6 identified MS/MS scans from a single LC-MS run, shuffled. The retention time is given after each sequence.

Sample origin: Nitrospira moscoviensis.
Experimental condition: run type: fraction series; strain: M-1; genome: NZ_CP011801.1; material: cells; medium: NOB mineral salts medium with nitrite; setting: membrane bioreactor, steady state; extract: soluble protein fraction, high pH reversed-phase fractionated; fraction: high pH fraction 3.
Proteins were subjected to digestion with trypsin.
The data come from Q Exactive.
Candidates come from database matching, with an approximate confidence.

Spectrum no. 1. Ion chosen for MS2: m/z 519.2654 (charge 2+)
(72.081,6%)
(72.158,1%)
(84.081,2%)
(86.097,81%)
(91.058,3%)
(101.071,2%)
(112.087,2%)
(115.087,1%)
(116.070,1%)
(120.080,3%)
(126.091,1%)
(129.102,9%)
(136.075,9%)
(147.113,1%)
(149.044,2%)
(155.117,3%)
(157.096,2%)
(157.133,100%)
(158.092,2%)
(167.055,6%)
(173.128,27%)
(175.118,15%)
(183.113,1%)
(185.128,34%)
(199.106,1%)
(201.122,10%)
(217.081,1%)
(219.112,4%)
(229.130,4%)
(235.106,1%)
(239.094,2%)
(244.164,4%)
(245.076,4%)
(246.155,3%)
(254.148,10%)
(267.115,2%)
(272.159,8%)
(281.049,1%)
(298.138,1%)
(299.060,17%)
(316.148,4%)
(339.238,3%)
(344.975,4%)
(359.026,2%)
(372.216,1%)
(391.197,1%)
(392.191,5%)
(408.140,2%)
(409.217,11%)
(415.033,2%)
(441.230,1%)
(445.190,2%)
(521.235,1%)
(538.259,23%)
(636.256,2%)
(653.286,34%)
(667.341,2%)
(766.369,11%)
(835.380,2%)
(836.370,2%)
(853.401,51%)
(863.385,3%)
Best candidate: ALSLDEYAR
Certainty: firm
Fragment ions:
(72.081,6%) (?)
(72.158,1%) (?)
(84.081,2%) (?)
(86.097,81%) (L/I immonium)
(91.058,3%) (?)
(101.071,2%) (?)
(112.087,2%) (R-NH3 immonium)
(115.087,1%) (?)
(116.070,1%) (?)
(120.080,3%) (?)
(126.091,1%) (?)
(129.102,9%) (?)
(136.075,9%) (Y immonium)
(147.113,1%) (?)
(149.044,2%) (?)
(155.117,3%) (?)
(157.096,2%) (?)
(157.133,100%) (a2+)
(158.092,2%) (y1-NH3+)
(167.055,6%) (?)
(173.128,27%) (internal-LS-CO)
(175.118,15%) (y1+)
(183.113,1%) (internal-LS-H2O)
(185.128,34%) (b2+)
(199.106,1%) (?)
(201.122,10%) (internal-LS)
(217.081,1%) (internal-DE-CO)
(219.112,4%) (?)
(229.130,4%) (y2-NH3+)
(235.106,1%) (internal-YA)
(239.094,2%) (?)
(244.164,4%) (a3+)
(245.076,4%) (internal-DE)
(246.155,3%) (y2+)
(254.148,10%) (b3-H2O+)
(267.115,2%) (?)
(272.159,8%) (b3+)
(281.049,1%) (?)
(298.138,1%) (internal-SLD-H2O)
(299.060,17%) (?)
(316.148,4%) (internal-SLD)
(339.238,3%) (?)
(344.975,4%) (?)
(359.026,2%) (?)
(372.216,1%) (?)
(391.197,1%) (?)
(392.191,5%) (y3-NH3+)
(408.140,2%) (internal-DEY)
(409.217,11%) (y3+)
(415.033,2%) (?)
(441.230,1%) (?)
(445.190,2%) (internal-SLDE)
(521.235,1%) (y4-NH3+)
(538.259,23%) (y4+)
(636.256,2%) (y5-NH3+)
(653.286,34%) (y5+)
(667.341,2%) (?)
(766.369,11%) (y6+)
(835.380,2%) (?)
(836.370,2%) (y7-NH3+)
(853.401,51%) (y7+)
(863.385,3%) (?)
Retention time: 45.7 min

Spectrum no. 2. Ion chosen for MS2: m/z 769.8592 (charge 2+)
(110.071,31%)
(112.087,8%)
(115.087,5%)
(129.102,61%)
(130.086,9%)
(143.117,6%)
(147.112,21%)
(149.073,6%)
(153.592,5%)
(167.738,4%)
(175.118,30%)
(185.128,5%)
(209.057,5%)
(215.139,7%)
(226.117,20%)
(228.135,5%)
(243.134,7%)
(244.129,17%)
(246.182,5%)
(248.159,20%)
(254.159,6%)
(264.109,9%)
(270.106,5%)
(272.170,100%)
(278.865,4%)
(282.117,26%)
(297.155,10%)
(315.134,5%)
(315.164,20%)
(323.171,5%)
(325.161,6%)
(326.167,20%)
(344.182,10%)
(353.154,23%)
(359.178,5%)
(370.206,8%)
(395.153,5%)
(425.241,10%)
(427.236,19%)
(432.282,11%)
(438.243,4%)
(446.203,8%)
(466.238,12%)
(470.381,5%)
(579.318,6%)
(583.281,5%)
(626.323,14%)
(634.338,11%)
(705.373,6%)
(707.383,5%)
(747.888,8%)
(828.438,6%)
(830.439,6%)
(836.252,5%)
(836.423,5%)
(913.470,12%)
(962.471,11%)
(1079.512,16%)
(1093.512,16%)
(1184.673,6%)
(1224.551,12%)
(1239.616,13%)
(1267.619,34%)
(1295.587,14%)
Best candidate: DKAMMEQASDAITK
Certainty: firm
Fragment ions:
(110.071,31%) (?)
(112.087,8%) (?)
(115.087,5%) (?)
(129.102,61%) (y1-H2O+)
(130.086,9%) (y1-NH3+)
(143.117,6%) (?)
(147.112,21%) (y1+)
(149.073,6%) (?)
(153.592,5%) (?)
(167.738,4%) (?)
(175.118,30%) (?)
(185.128,5%) (?)
(209.057,5%) (?)
(215.139,7%) (?)
(226.117,20%) (b2-H2O+)
(228.135,5%) (?)
(243.134,7%) (?)
(244.129,17%) (b2+)
(246.182,5%) (?)
(248.159,20%) (y2+)
(254.159,6%) (?)
(264.109,9%) (?)
(270.106,5%) (?)
(272.170,100%) (?)
(278.865,4%) (?)
(282.117,26%) (?)
(297.155,10%) (b3-H2O+)
(315.134,5%) (?)
(315.164,20%) (b3+)
(323.171,5%) (?)
(325.161,6%) (?)
(326.167,20%) (?)
(344.182,10%) (y7-H2O++)
(353.154,23%) (?)
(359.178,5%) (?)
(370.206,8%) (?)
(395.153,5%) (?)
(425.241,10%) (?)
(427.236,19%) (?)
(432.282,11%) (y4+)
(438.243,4%) (?)
(446.203,8%) (b4+)
(466.238,12%) (?)
(470.381,5%) (?)
(579.318,6%) (?)
(583.281,5%) (?)
(626.323,14%) (?)
(634.338,11%) (y6+)
(705.373,6%) (y7+)
(707.383,5%) (?)
(747.888,8%) (?)
(828.438,6%) (?)
(830.439,6%) (?)
(836.252,5%) (?)
(836.423,5%) (?)
(913.470,12%) (?)
(962.471,11%) (y9+)
(1079.512,16%) (?)
(1093.512,16%) (y10+)
(1184.673,6%) (?)
(1224.551,12%) (y11+)
(1239.616,13%) (?)
(1267.619,34%) (?)
(1295.587,14%) (y12+)
Retention time: 40.9 min

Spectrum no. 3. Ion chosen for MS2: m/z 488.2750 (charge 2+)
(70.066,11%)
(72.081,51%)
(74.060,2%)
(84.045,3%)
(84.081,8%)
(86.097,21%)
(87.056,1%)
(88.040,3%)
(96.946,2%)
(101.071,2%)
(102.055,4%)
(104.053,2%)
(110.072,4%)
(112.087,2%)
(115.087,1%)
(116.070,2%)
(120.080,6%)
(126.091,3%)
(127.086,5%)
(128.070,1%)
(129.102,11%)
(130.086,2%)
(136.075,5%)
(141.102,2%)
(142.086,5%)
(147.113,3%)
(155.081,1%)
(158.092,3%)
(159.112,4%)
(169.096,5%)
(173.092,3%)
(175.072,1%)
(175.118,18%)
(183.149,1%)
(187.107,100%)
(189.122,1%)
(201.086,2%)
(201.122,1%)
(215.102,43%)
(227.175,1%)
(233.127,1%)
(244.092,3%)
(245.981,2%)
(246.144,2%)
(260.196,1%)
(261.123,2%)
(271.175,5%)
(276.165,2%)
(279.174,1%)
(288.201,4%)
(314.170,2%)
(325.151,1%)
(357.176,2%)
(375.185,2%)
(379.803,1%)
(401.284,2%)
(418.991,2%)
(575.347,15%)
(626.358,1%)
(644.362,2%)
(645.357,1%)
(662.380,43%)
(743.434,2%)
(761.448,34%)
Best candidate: DVVSSSIIR
Certainty: firm
Fragment ions:
(70.066,11%) (?)
(72.081,51%) (V immonium)
(74.060,2%) (?)
(84.045,3%) (?)
(84.081,8%) (?)
(86.097,21%) (L/I immonium)
(87.056,1%) (?)
(88.040,3%) (a1+)
(96.946,2%) (?)
(101.071,2%) (?)
(102.055,4%) (?)
(104.053,2%) (?)
(110.072,4%) (?)
(112.087,2%) (R-NH3 immonium)
(115.087,1%) (?)
(116.070,2%) (?)
(120.080,6%) (?)
(126.091,3%) (?)
(127.086,5%) (?)
(128.070,1%) (?)
(129.102,11%) (?)
(130.086,2%) (?)
(136.075,5%) (?)
(141.102,2%) (?)
(142.086,5%) (?)
(147.113,3%) (?)
(155.081,1%) (?)
(158.092,3%) (y1-NH3+)
(159.112,4%) (?)
(169.096,5%) (?)
(173.092,3%) (?)
(175.072,1%) (internal-SS)
(175.118,18%) (y1+)
(183.149,1%) (?)
(187.107,100%) (a2+)
(189.122,1%) (?)
(201.086,2%) (?)
(201.122,1%) (internal-SI)
(215.102,43%) (b2+)
(227.175,1%) (internal-II)
(233.127,1%) (?)
(244.092,3%) (?)
(245.981,2%) (?)
(246.144,2%) (?)
(260.196,1%) (?)
(261.123,2%) (?)
(271.175,5%) (y2-NH3+)
(276.165,2%) (?)
(279.174,1%) (y5-H2O++)
(288.201,4%) (y2+)
(314.170,2%) (b3+)
(325.151,1%) (?)
(357.176,2%) (?)
(375.185,2%) (internal-SSSI)
(379.803,1%) (?)
(401.284,2%) (y3+)
(418.991,2%) (?)
(575.347,15%) (y5+)
(626.358,1%) (?)
(644.362,2%) (?)
(645.357,1%) (y6-NH3+)
(662.380,43%) (y6+)
(743.434,2%) (y7-H2O+)
(761.448,34%) (y7+)
Retention time: 42.1 min

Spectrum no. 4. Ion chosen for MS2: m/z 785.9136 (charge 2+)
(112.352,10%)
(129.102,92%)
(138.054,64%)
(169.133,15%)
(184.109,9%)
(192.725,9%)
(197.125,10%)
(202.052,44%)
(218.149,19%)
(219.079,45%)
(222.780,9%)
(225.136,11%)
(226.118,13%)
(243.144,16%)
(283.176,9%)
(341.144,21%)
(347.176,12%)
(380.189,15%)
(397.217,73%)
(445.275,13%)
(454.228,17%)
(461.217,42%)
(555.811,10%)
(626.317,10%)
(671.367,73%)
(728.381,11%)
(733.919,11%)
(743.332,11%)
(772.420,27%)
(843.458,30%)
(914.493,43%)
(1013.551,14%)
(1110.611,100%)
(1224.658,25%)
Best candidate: AM[Oxidation]KNPVAATPENIAK
Certainty: firm
Fragment ions:
(112.352,10%) (?)
(129.102,92%) (y1-H2O+)
(138.054,64%) (?)
(169.133,15%) (?)
(184.109,9%) (?)
(192.725,9%) (?)
(197.125,10%) (?)
(202.052,44%) (?)
(218.149,19%) (y2+)
(219.079,45%) (b2+)
(222.780,9%) (?)
(225.136,11%) (?)
(226.118,13%) (?)
(243.144,16%) (internal-KN)
(283.176,9%) (b3-CH4SO+)
(341.144,21%) (internal-PEN)
(347.176,12%) (b3+)
(380.189,15%) (?)
(397.217,73%) (b4-CH4SO+)
(445.275,13%) (y4+)
(454.228,17%) (internal-PENI)
(461.217,42%) (b4+)
(555.811,10%) (y11++)
(626.317,10%) (?)
(671.367,73%) (y6+)
(728.381,11%) (b7+)
(733.919,11%) (?)
(743.332,11%) (?)
(772.420,27%) (y7+)
(843.458,30%) (y8+)
(914.493,43%) (y9+)
(1013.551,14%) (y10+)
(1110.611,100%) (y11+)
(1224.658,25%) (y12+)
Retention time: 25.4 min

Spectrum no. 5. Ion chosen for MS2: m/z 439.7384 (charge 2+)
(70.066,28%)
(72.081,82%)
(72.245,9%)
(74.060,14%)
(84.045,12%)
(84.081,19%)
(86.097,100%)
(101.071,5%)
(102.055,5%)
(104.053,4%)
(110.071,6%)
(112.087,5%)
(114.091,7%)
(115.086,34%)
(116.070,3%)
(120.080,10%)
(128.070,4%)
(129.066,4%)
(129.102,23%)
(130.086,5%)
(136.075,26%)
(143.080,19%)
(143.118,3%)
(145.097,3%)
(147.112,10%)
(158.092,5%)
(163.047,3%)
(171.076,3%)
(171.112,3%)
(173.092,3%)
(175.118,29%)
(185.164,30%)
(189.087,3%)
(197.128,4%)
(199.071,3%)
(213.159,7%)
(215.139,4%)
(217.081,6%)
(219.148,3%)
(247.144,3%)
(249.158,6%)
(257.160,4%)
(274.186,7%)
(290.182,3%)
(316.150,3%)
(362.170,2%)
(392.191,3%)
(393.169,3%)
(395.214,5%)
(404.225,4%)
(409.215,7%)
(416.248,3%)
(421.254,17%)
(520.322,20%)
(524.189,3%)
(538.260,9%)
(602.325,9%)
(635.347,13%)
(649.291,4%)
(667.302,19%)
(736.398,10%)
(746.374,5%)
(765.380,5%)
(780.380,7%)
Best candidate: AATDVFVR
Certainty: firm
Fragment ions:
(70.066,28%) (?)
(72.081,82%) (V immonium)
(72.245,9%) (?)
(74.060,14%) (T immonium)
(84.045,12%) (?)
(84.081,19%) (?)
(86.097,100%) (?)
(101.071,5%) (?)
(102.055,5%) (?)
(104.053,4%) (?)
(110.071,6%) (?)
(112.087,5%) (R-NH3 immonium)
(114.091,7%) (?)
(115.086,34%) (a2+)
(116.070,3%) (?)
(120.080,10%) (F immonium)
(128.070,4%) (?)
(129.066,4%) (?)
(129.102,23%) (?)
(130.086,5%) (?)
(136.075,26%) (?)
(143.080,19%) (b2+)
(143.118,3%) (?)
(145.097,3%) (?)
(147.112,10%) (?)
(158.092,5%) (y1-NH3+)
(163.047,3%) (?)
(171.076,3%) (?)
(171.112,3%) (?)
(173.092,3%) (?)
(175.118,29%) (y1+)
(185.164,30%) (?)
(189.087,3%) (?)
(197.128,4%) (?)
(199.071,3%) (?)
(213.159,7%) (?)
(215.139,4%) (?)
(217.081,6%) (?)
(219.148,3%) (?)
(247.144,3%) (?)
(249.158,6%) (?)
(257.160,4%) (y2-NH3+)
(274.186,7%) (y2+)
(290.182,3%) (?)
(316.150,3%) (internal-TDV)
(362.170,2%) (internal-DVF)
(392.191,3%) (?)
(393.169,3%) (?)
(395.214,5%) (y7-H2O++)
(404.225,4%) (?)
(409.215,7%) (?)
(416.248,3%) (?)
(421.254,17%) (y3+)
(520.322,20%) (y4+)
(524.189,3%) (?)
(538.260,9%) (?)
(602.325,9%) (?)
(635.347,13%) (y5+)
(649.291,4%) (?)
(667.302,19%) (?)
(736.398,10%) (y6+)
(746.374,5%) (?)
(765.380,5%) (?)
(780.380,7%) (?)
Further peaks fit a co-eluting peptide: VLEEFSR [z=2] - b2+ 213.159, y3+ 409.215, y4+ 538.260, y5+ 667.302, y6+ 780.380
Retention time: 32.3 min

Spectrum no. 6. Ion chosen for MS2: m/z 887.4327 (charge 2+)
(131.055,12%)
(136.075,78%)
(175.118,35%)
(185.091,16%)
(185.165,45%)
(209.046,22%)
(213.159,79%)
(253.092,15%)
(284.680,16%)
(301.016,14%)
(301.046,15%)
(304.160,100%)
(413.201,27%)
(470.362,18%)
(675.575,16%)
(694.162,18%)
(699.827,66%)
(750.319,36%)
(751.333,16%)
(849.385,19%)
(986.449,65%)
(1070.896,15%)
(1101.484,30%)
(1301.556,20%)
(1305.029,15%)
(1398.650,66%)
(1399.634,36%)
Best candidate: VLYPSIDHVTTEDER
Certainty: firm
Fragment ions:
(131.055,12%) (?)
(136.075,78%) (Y immonium)
(175.118,35%) (y1+)
(185.091,16%) (internal-PS)
(185.165,45%) (a2+)
(209.046,22%) (?)
(213.159,79%) (b2+)
(253.092,15%) (internal-DH)
(284.680,16%) (?)
(301.016,14%) (?)
(301.046,15%) (?)
(304.160,100%) (y2+)
(413.201,27%) (internal-PSID)
(470.362,18%) (?)
(675.575,16%) (?)
(694.162,18%) (?)
(699.827,66%) (y12++)
(750.319,36%) (y6+)
(751.333,16%) (?)
(849.385,19%) (y7+)
(986.449,65%) (y8+)
(1070.896,15%) (?)
(1101.484,30%) (y9+)
(1301.556,20%) (?)
(1305.029,15%) (?)
(1398.650,66%) (y12+)
(1399.634,36%) (?)
Retention time: 49.4 min